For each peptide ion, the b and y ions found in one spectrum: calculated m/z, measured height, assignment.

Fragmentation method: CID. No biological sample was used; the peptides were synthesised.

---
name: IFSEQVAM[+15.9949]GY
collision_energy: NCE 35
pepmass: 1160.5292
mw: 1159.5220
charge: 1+
mz_array: [1047.445,979.455,922.434,900.377,813.345,775.398,704.361,684.302,605.293,556.244,477.234,457.175,386.138]
intensity_array: [4,59,100,23,10,50,55,17,9,17,2,6,4]
label: ["y9","b9","b8","y8","y7","b7","b6","y6","b5","y5","b4","y4","y3"]

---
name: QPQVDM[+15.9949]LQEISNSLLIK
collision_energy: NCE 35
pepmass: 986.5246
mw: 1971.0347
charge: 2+
mz_array: [1746.931,1618.872,1519.804,1404.777,1257.741,1198.577,1144.657,1016.599,956.451,922.495,887.556,873.969,828.392,809.940,774.472,687.440,573.397,486.365,373.281]
intensity_array: [4,7,37,26,22,7,52,56,7,7,41,11,4,4,100,19,7,7,7]
label: ["y15","y14","y13","y12","y11","b10","y10","y9","b8","y16++","y8","y15++","b7","y14++","y7","y6","y5","y4","y3"]

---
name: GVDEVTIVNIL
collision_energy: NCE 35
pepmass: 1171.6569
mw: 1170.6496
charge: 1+
mz_array: [1040.562,927.478,813.435,714.367,672.429,500.235]
intensity_array: [100,11,14,11,2,1]
label: ["b10","b9","b8","b7","y6","b5"]

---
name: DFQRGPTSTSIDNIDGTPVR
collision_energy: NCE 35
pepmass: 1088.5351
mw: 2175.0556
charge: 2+
mz_array: [1805.830,1647.761,1629.808,1572.786,1532.734,1419.650,1374.686,1305.607,1287.654,1190.580,1186.606,1099.574,1031.022,1001.479,986.490,957.487,893.458,871.463,802.384,757.420,644.336,547.262,529.309,371.240]
intensity_array: [2,59,12,3,12,1,3,59,5,11,3,1,100,2,4,2,3,57,1,1,2,4,63,2]
label: ["b17","b15","y16","y15","b14","b13","y13","b12","y12","b11","y11","y10","y19++","b19++","y9","y18++","y17++","y8","b7","y7","y6","b4","y5","y3"]

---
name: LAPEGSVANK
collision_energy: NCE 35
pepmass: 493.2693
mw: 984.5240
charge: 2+
mz_array: [801.410,411.224,401.209,185.128]
intensity_array: [7,3,100,1]
label: ["y8","b4","y8++","b2"]

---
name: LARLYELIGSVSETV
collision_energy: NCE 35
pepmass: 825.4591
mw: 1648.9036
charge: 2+
mz_array: [1431.784,1309.689,1302.742,1215.710,1196.604,1116.641,1033.541,1029.609,972.588,904.499,859.504,791.415,768.917,766.920,746.420,716.396,678.330,651.874,621.309,617.377,608.358,534.277,486.797,454.314,435.209,341.230]
intensity_array: [11,1,6,46,2,17,6,10,100,10,23,16,1,35,14,6,29,3,3,9,1,5,1,2,5,2]
label: ["b13","y12","b12","b11","y11","b10","y10","b9","b8","y9","b7","y8","y14++","b14++","b6","b13++","y7","b12++","y6","b5","b11++","y5","b8++","b4","y4","b3"]

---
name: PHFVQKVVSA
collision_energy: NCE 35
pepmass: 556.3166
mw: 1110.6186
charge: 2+
mz_array: [935.546,877.514,836.478,737.409,730.446,631.377,609.314,511.793,507.790,503.319,481.256,468.277,439.261,418.742,382.187,375.224,369.208,365.727,276.155,235.119,177.087]
intensity_array: [32,76,23,15,34,16,26,65,92,26,26,100,6,35,16,5,6,5,10,65,6]
label: ["b8","y8","b7","b6","y7","y6","b5","b9++","y9++","y5","b4","b8++","y8++","b7++","b3","y4","b6++","y7++","y3","b2","y2"]

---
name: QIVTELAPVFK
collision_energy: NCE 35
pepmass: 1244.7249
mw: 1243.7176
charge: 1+
mz_array: [1116.666,1098.619,1003.582,951.551,904.514,852.483,803.466,755.430,684.393,674.424,571.309,561.340,490.302,393.250]
intensity_array: [5,16,17,5,15,4,8,22,10,20,3,28,100,2]
label: ["y10","b10","y9","b9","y8","b8","y7","b7","b6","y6","b5","y5","y4","y3"]

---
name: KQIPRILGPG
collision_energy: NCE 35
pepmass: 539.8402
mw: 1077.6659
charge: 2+
mz_array: [950.578,906.588,849.567,822.520,736.483,709.436,612.383,502.324,475.793,467.298,453.798,425.287,370.245,355.221,343.198,257.161,230.114,173.092]
intensity_array: [53,8,11,50,5,100,2,10,3,17,4,5,16,3,1,4,6,4]
label: ["y9","b8","b7","y8","b6","y7","y6","b9++","y9++","b4","b8++","b7++","b3","y7++","y4","b2","y3","y2"]

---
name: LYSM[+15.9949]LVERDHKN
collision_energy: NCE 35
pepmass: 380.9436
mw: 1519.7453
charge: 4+
mz_array: [624.306,622.806,579.290,562.276,513.242,511.222,505.773,469.894,449.230,415.540,399.696,398.215,364.187,337.517,335.175,299.823,277.155,199.611]
intensity_array: [8,2,2,1,1,7,13,66,25,100,38,3,2,2,1,2,9,2]
label: ["b5","y10++","y9++","b9++","y4","b4","y8++","y11+++","y7++","y10+++","y6++","y3","b3","y8+++","y5++","y7+++","b2","y3++"]

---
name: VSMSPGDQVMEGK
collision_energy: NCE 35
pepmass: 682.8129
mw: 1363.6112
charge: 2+
mz_array: [1178.518,1161.491,1047.478,1032.449,960.445,901.408,863.393,806.371,802.340,691.344,674.281,633.279,589.763,563.286,524.242,480.726,464.217,405.180,333.177,318.148,204.134]
intensity_array: [5,7,28,5,100,4,5,2,2,4,30,7,26,3,13,27,7,18,3,1,2]
label: ["y11","b11","y10","b10","y9","b9","y8","y7","b8","y6","b7","y12++","y11++","y5","y10++","y9++","y4","b4","y3","b3","y2"]

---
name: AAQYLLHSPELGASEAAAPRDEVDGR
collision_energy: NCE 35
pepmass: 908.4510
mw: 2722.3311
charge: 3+
mz_array: [1291.136,1285.613,1280.663,1246.606,1227.106,1223.642,1189.093,1156.571,1145.575,1139.559,1110.558,1089.033,1085.533,1075.037,1032.491,1017.524,1014.496,981.515,963.961,943.459,939.473,920.445,890.947,884.462,871.919,855.428,846.406,819.910,807.398,797.430,784.391,750.856,722.345,690.305,686.826,676.354,660.372,643.310,640.835,578.789,575.278,555.783,547.287,472.233,446.236,434.203,399.219,347.167,345.656,271.140]
intensity_array: [2,6,2,59,2,3,2,4,15,8,6,43,1,10,100,2,4,7,75,3,3,30,29,24,4,17,4,3,6,20,4,4,5,2,3,1,9,5,2,7,9,5,11,2,4,4,1,2,2,1]
label: ["y24++","y12","b12","b24++","y23++","b11","b23++","y11","y22++","b22++","b10","y21++","y10","b21++","y20++","b20++","y9","b9","y19++","y8","b19++","y18++","b18++","b8","y17++","b17++","y7","b16++","y16++","b7","b15++","y15++","y14++","y6","y13++","b13++","b6","y12++","b12++","y11++","y5","b10++","b5","y8++","y4","b4","b7++","y3","y6++","b3"]

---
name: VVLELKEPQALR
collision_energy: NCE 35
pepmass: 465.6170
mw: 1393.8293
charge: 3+
mz_array: [648.388,598.854,542.311,477.790,441.271,421.248,312.228,292.679,199.144]
intensity_array: [3,100,11,5,2,3,1,2,8]
label: ["y11++","y10++","y9++","y8++","b4","y7++","b3","y5++","b2"]